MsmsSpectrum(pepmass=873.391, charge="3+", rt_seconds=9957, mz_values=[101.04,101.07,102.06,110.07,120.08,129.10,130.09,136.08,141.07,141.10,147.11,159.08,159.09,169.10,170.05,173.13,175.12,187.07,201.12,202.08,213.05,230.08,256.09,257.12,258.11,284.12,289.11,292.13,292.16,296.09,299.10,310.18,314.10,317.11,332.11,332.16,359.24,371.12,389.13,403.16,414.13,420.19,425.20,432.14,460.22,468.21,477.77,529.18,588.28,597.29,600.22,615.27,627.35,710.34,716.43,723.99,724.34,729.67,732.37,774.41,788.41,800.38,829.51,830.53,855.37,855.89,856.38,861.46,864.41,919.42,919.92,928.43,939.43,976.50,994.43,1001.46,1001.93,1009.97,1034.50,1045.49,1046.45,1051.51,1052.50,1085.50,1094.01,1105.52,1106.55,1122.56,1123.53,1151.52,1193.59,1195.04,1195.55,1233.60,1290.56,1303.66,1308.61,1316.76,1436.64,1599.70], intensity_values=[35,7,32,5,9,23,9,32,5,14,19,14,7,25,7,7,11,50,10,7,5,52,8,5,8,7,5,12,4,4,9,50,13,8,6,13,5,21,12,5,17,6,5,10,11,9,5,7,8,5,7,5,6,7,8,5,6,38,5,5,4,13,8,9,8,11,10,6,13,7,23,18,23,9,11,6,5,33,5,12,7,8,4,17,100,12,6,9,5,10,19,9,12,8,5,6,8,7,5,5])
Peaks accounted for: 147.11 = y_1+ +K | 310.18 = y_2+ +Y | 425.20 = y_3+ +D | 710.34 = y_5+ +RE | 1051.51 = y_8+ +NNL | 1122.56 = y_9+ +A | 1193.59 = y_10+ +A | 597.29 = y_10++ | 1308.61 = y_11+ +D | 800.38 = y_13++ +YQ | 864.41 = y_14++ +Q | 928.43 = y_15++ +Q | 1009.97 = y_16++ +Y | 1045.49 = y_17++ +A | 1094.01 = y_18++ +P | 1151.52 = y_19++ +D | 1195.04 = y_20++ +S | 101.04 = b_1+ +(carb)-G | 230.08 = b_2+ +E | 317.11 = b_3+ +S | 432.14 = b_4+ +D | 529.18 = b_5+ +P | 129.10 = y_1-H2O+ | 130.09 = y_1-NH3+ | 292.16 = y_2-H2O+ | 1034.50 = y_8-NH3+ | 1105.52 = y_9-NH3+ | 855.89 = y_14-NH3++ | 919.42 = y_15-H2O++ | 919.92 = y_15-NH3++ | 1001.46 = y_16-NH3++ | 1085.50 = y_18-NH3++ | 299.10 = b_3-H2O+ | 414.13 = b_4-H2O+ | 202.08 = a_2+ | 289.11 = a_3+ | 141.10 = internal-PA-CO | 159.08 = internal-DA-CO | 169.10 = internal-PA | 187.07 = internal-DA | 257.12 = internal-QQ | 258.11 = internal-DAA | 284.12 = internal-DPA | 292.13 = internal-YQ | 332.16 = internal-PAY | 420.19 = internal-YQQ | 460.22 = internal-PAYQ | 588.28 = internal-PAYQQ | 101.07 = immonium Q | 102.06 = immonium E | 136.08 = immonium Y
Peptide: (carb)-GESDPAYQQYQDAANNLREDYK
Posterior probability: 0.99
Mods: carbamylation on the N-terminus; Formula: C110H160N32O43; Calculated mass: 2617.1317 Da; Share of listed intensity explained: 68%; Source protein: Protein disulfide-isomerase A4 (PDIA4, P13667); Measured neutral mass: 2617.151 Da; Order taken from the database: Y10-Q11, N15-L17, R18-E19

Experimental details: Organism: Homo sapiens. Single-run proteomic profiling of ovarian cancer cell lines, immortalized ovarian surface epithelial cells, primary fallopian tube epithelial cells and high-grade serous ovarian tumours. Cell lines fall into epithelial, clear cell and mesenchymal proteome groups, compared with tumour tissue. Recorded for this sample: material: cell line; strain: KURAMOCHI. Proteolysis: trypsin. Note that fragmentation was by HCD.